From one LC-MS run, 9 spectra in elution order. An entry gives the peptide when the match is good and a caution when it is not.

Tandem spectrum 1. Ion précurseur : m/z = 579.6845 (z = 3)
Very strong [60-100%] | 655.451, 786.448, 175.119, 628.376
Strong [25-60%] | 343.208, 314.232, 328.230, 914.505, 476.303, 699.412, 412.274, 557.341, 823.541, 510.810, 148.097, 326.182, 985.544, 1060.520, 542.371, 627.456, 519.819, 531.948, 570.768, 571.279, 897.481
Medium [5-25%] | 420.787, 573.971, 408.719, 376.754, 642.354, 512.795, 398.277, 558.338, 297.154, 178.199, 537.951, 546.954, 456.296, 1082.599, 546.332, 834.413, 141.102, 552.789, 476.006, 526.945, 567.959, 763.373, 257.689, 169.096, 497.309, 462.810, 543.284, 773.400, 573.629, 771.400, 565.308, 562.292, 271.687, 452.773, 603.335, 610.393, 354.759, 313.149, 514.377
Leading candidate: K[Dimethyl]AK[Dimethyl]SALPAQSAATLPAR
Assignment confidence: 80%
Could also be: [Dimethyl]-KAK[Dimethyl]SALPAQSAATLPAR (prob. 5%); other (prob. 15%)
Protein match: Spectrin beta chain, non-erythrocytic 1 (Sptbn1, Q62261)
What each peak is (first sequence): 655.451 [b6] | 786.448 [y8] | 175.119 [y1] | 628.376 [y6] | 343.208 [y3] | 328.230 [b6 2+] | 914.505 [y9] | 476.303 [b9 2+] | 699.412 [y7] | 412.274 [b8 2+] | 557.341 [y5] | 823.541 [b8] | 510.810 [b10-H2O 2+] | 326.182 [y3-NH3] | 985.544 [y10] | 542.371 [b5] | 627.456 [a6] | 519.819 [b10 2+] | 897.481 [y9-NH3] | 376.754 [b7 2+] | 297.154 [internal PAQ] | 456.296 [y4] | 1082.599 [y11] | 546.332 [b11-H2O 2+] | 141.102 [internal PA-CO] | 169.096 [internal PA] | 271.687 [b5 2+]

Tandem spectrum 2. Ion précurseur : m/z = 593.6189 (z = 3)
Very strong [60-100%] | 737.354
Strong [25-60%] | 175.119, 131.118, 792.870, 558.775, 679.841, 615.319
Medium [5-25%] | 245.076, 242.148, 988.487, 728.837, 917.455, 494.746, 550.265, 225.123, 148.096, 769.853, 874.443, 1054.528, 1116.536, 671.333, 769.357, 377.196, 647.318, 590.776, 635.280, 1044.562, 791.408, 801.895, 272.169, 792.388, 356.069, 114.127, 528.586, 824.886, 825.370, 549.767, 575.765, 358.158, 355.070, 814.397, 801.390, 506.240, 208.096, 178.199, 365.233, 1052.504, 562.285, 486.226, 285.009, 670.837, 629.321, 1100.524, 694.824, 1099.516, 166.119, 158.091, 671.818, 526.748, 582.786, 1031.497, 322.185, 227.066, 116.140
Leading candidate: LQDEIQNM[Oxidation]K[Dimethyl]EEMAR
Assignment confidence: 90%
Could also be: none close
Molecular formula: C72H123N21O27S2 | Precursor mass error: +0.6 ppm | Protein match: Vimentin (Vim, P20152)
What each peak is: 737.354 [y12-CH4SO 2+] | 175.119 [y1] | 558.775 [y9-CH4SO 2+] | 615.319 [y10-CH4SO 2+] | 242.148 [b2] | 988.487 [y8-CH4SO] | 494.746 [y8-CH4SO 2+] | 225.123 [b2-NH3] | 769.853 [y12 2+ 13C] | 874.443 [y7-CH4SO] | 769.357 [y12 2+] | 377.196 [y3] | 647.318 [y10 2+] | 590.776 [y9 2+] | 635.280 [y5] | 791.408 [y6] | 358.158 [internal DEI] | 506.240 [y4] | 486.226 [b4] | 158.091 [y1-NH3] | 526.748 [y8 2+]

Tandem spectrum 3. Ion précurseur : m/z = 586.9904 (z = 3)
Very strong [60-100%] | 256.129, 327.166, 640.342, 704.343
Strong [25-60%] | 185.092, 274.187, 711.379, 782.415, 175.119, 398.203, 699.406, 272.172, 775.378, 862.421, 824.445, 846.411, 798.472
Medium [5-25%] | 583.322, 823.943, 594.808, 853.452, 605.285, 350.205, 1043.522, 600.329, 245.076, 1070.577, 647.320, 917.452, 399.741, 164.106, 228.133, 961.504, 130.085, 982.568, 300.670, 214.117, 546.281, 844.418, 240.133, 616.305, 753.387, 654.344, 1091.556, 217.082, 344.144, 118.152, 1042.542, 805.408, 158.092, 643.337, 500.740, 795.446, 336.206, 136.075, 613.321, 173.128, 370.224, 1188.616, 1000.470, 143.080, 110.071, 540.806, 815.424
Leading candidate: [Dimethyl]-ENK[Dimethyl]TAVVVGTVTDDVR
Assignment confidence: 90%
Could also be: none close
Molecular formula: C75H131N21O27 | Precursor mass error: -1.7 ppm | Protein match: Large ribosomal subunit protein eL18 (Rpl18, P35980)
What each peak is: 274.187 [y2] | 175.119 [y1] | 699.406 [b6] | 862.421 [y8] | 798.472 [b7] | 605.285 [y5] | 350.205 [b6 2+] | 1043.522 [y10-NH3] | 600.329 [b5] | 399.741 [b7 2+] | 961.504 [y9] | 130.085 [a1] | 300.670 [b5 2+] | 844.418 [y8-H2O] | 1042.542 [y10-H2O] | 805.408 [y7] | 158.092 [y1-NH3]

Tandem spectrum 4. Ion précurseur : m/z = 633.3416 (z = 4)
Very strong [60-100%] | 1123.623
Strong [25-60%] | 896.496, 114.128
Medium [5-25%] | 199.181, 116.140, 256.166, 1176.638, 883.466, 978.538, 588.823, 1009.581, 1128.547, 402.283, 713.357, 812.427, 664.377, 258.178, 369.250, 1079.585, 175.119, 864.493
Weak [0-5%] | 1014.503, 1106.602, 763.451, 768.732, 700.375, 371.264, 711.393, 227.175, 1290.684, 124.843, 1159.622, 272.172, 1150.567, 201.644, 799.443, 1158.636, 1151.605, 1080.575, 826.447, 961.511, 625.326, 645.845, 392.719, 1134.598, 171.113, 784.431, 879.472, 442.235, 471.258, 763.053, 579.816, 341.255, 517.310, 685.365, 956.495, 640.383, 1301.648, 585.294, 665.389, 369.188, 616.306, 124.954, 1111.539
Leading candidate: LIGDAAK[Dimethyl]NQVAMNPTNTVFDAK[Dimethyl]R
Assignment confidence: 75%
Could also be: other (prob. 25%)
What each peak is: 199.181 [a2] | 1176.638 [y10] | 978.538 [y8] | 588.823 [y10 2+] | 402.283 [y3] | 664.377 [y5] | 1079.585 [y9] | 175.119 [y1] | 864.493 [y7] | 763.451 [y6] | 768.732 [y21 3+] | 227.175 [b2] | 1290.684 [y11] | 1159.622 [y10-NH3] | 201.644 [y3 2+] | 1158.636 [y10-H2O] | 961.511 [y8-NH3] | 645.845 [y11 2+] | 579.816 [y10-H2O 2+] | 517.310 [y4]

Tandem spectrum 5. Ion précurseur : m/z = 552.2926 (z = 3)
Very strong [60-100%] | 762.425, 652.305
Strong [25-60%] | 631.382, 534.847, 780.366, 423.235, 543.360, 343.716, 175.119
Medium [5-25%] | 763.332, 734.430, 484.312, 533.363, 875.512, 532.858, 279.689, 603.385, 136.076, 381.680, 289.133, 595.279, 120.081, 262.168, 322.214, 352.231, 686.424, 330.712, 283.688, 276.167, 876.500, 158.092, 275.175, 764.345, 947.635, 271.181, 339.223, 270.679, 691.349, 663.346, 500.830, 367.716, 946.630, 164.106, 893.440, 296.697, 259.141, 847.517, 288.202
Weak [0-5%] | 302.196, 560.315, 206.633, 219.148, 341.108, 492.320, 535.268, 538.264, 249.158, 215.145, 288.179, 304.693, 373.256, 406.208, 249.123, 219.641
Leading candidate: VIK[Dimethyl]DFMIQGGDFTR
Assignment confidence: 85%
Could also be: other (prob. 15%)
Molecular formula: C75H119N19O21S | Precursor mass error: +0.7 ppm | Protein match: Peptidyl-prolyl cis-trans isomerase B (Ppib, P24369)
What each peak is: 762.425 [b6] | 652.305 [y6] | 631.382 [b5] | 780.366 [y7] | 423.235 [y3] | 175.119 [y1] | 763.332 [y7-NH3] | 734.430 [a6] | 484.312 [b4] | 875.512 [b7] | 603.385 [a5] | 381.680 [y7-H2O 2+] | 595.279 [y5] | 120.081 [F immonium] | 276.167 [y2] | 158.092 [y1-NH3] | 893.440 [y8] | 259.141 [y2-NH3] | 847.517 [a7] | 538.264 [y4] | 406.208 [y3-NH3] | 249.123 [internal FT]

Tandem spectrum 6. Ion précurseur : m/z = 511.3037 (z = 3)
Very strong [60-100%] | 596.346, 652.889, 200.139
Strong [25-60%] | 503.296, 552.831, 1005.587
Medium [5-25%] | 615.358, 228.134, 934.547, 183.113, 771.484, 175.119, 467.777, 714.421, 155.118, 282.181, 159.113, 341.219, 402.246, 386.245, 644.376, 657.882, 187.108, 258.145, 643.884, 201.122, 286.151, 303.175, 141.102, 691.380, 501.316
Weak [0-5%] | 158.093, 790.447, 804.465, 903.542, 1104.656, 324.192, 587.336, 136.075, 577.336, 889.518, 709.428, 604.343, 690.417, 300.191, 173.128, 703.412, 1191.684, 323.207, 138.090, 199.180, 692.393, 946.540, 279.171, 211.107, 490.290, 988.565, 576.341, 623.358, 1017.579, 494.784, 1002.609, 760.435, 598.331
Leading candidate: NLLSVAYK[Dimethyl]NVVGAR
Assignment confidence: 90%
Could also be: none close
Molecular formula: C69H118N20O19 | Precursor mass error: +0.7 ppm
What each peak is: 596.346 [y11 2+] | 652.889 [y12 2+] | 200.139 [a2] | 503.296 [y9 2+] | 552.831 [y10 2+] | 1005.587 [y9] | 615.358 [y6] | 228.134 [b2] | 934.547 [y8] | 183.113 [internal LS-H2O] | 771.484 [y7] | 175.119 [y1] | 467.777 [y8 2+] | 282.181 [internal LSV-H2O] | 159.113 [internal SV-CO] | 341.219 [b3] | 402.246 [y4] | 386.245 [y7 2+] | 644.376 [y12-NH3 2+] | 187.108 [internal SV] | 258.145 [internal SVA] | 201.122 [internal LS] | 286.151 [y3-NH3] | 303.175 [y3] | 501.316 [y5] | 158.093 [y1-NH3] | 1104.656 [y10] | 324.192 [b3-NH3] | 587.336 [y11-H2O 2+] | 136.075 [Y immonium] | 709.428 [y13 2+] | 300.191 [internal LSV] | 173.128 [internal LS-CO] | 1191.684 [y11] | 323.207 [b3-H2O] | 211.107 [b2-NH3] | 988.565 [y9-NH3] | 494.784 [y9-NH3 2+] | 598.331 [y6-NH3]

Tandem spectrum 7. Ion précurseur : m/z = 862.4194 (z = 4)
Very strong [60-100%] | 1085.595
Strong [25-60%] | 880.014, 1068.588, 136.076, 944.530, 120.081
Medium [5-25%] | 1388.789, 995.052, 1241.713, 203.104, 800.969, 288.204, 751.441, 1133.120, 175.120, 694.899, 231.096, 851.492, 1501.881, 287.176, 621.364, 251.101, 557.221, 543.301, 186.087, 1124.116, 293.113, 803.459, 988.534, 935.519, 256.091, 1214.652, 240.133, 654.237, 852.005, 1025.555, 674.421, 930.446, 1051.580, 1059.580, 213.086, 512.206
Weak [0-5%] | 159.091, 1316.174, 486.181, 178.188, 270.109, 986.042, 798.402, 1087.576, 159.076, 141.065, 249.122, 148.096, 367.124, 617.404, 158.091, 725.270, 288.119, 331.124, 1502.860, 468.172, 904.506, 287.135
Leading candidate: TEDGTANAGSDYEFTEGTVIFK[Dimethyl]PGETQK[Dimethyl]EIR
Assignment confidence: 90%
Could also be: none close
Molecular formula: C150H232N38O55 | Precursor mass error: -1.2 ppm
What each peak is: 1085.595 [y9] | 880.014 [y15 2+] | 1068.588 [y18 2+] | 136.076 [Y immonium] | 944.530 [y16 2+] | 120.081 [F immonium] | 1388.789 [y11] | 995.052 [y17 2+] | 1241.713 [y10] | 203.104 [a2] | 800.969 [y13 2+] | 288.204 [y2] | 751.441 [y12 2+] | 1133.120 [y19 2+] | 175.120 [y1] | 694.899 [y11 2+] | 231.096 [b2] | 851.492 [y14 2+] | 1501.881 [y12] | 621.364 [y10 2+] | 557.221 [b6-H2O] | 543.301 [y9 2+] | 186.087 [internal AN] | 1124.116 [y19-H2O 2+] | 293.113 [internal YE] | 988.534 [y8] | 935.519 [y16-H2O 2+] | 1214.652 [y20 2+] | 1059.580 [y18-H2O 2+] | 213.086 [b2-H2O] | 486.181 [b5-H2O] | 270.109 [internal TEG-H2O] | 986.042 [y17-H2O 2+] | 159.076 [internal GT] | 141.065 [internal GT-H2O] | 249.122 [internal FT] | 158.091 [y1-NH3] | 288.119 [internal TEG] | 331.124 [internal AGSD] | 287.135 [internal TAN]

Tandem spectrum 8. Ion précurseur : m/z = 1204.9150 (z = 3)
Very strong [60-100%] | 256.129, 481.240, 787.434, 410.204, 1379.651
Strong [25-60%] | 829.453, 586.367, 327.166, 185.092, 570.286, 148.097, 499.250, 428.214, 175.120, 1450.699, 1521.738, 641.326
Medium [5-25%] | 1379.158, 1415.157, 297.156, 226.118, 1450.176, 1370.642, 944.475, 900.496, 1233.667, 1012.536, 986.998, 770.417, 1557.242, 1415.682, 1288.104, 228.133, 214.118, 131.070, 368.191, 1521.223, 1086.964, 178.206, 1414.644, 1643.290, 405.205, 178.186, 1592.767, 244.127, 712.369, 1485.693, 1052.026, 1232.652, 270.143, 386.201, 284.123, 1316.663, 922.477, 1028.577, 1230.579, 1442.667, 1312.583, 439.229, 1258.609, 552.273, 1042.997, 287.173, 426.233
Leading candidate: AAAAATAAAAAAPSGGGGGGEEERLEEKSEDQDLQGLR at M+1
Assignment confidence: 60%
Could also be: other (prob. 40%)
What each peak is: 829.453 [y7] | 586.367 [y5] | 175.120 [y1] | 944.475 [y8] | 214.118 [b3] | 439.229 [b6-H2O]

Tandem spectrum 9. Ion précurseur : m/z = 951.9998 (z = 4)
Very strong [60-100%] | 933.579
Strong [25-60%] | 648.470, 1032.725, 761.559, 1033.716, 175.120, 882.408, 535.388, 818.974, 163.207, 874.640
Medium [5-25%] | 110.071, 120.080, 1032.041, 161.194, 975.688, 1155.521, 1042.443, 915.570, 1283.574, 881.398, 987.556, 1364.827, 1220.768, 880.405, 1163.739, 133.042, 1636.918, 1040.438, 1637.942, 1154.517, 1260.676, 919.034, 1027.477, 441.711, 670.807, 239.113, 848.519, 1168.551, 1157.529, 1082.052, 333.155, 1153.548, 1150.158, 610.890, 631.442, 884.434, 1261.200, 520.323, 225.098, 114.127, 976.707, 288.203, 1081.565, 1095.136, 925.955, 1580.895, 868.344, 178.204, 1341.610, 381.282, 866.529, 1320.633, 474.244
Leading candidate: [Dimethyl:2H(4)]-K[Dimethyl:2H(4)]EAESC[Carbamidomethyl]DC[Carbamidomethyl]LQGFQLTHSLGGGTGSGMGTLLISK[Dimethyl:2H(4)]IR
Assignment confidence: 90%
Could also be: none close
Molecular formula: C161H258[2H]12N46O53S3 | Precursor mass error: -1.6 ppm
What each peak is: 648.470 [y5] | 1032.725 [y9] | 761.559 [y6] | 175.120 [y1] | 535.388 [y4] | 818.974 [y17 2+] | 874.640 [y7] | 110.071 [H immonium] | 120.080 [F immonium] | 975.688 [y8] | 987.556 [y20 2+] | 1364.827 [y13] | 1220.768 [y11] | 1163.739 [y10] | 133.042 [C(cam) immonium] | 1636.918 [y17] | 919.034 [y19 2+] | 239.113 [internal TH] | 1157.529 [b9] | 333.155 [internal QGF] | 1150.158 [y23-NH3 2+] | 610.890 [y11 2+] | 631.442 [y5-NH3] | 884.434 [b7] | 225.098 [internal HS] | 288.203 [y2] | 381.282 [y6 2+]

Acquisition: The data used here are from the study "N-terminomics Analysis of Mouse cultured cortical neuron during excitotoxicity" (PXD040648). Organism: Mus musculus. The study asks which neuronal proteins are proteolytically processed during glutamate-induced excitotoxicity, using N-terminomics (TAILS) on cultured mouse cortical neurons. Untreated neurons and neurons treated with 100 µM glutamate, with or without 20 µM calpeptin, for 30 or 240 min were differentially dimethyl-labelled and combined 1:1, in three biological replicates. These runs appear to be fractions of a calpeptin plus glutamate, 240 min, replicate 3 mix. Conditions of this sample: strain: C57BL/6; material: primary cortical neurons (embryonic, 7 days in vitro); medium: neurobasal medium with B27; extract: N-terminal peptide enrichment (TAILS); fraction: fraction 1. Protein cleavage by trypsin. Spectra were acquired by HCD fragmentation; the instrument was LTQ Orbitrap.